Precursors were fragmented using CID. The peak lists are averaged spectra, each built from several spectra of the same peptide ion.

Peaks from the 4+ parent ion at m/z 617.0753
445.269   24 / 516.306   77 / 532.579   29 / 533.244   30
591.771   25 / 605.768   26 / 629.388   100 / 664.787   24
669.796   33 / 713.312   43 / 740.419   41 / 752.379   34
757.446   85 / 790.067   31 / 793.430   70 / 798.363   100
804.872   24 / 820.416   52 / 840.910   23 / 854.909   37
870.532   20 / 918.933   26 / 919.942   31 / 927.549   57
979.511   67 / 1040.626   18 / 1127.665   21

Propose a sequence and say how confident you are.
{"PLSATHFMGMHQSLGIQLAQLGK": "99%"}

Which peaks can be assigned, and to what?
| m/z | ion |
|---|---|
| 445.269 | y4 |
| 516.306 | y5 |
| 629.388 | y6 |
| 757.446 | y7 |
| 870.532 | y8 |
| 927.549 | y9 |
| 1040.626 | y10 |
| 1127.665 | y11 |
| 752.379 | y21^3 |
| 790.067 | y22^3 |
| 605.768 | b11^2 |
| 669.796 | b12^2 |
| 713.312 | b13^2 |
| 798.363 | b15^2 |
| 532.579 | b15^3 |
| 854.909 | b16^2 |
| 918.933 | b17^2 |
| 740.419 | y7-NH3 |

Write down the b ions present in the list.
b11, b12, b13, b15, b16 and b17.

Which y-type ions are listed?
y4, y5, y6, y7, y8, y9, y10, y11, y21 and y22.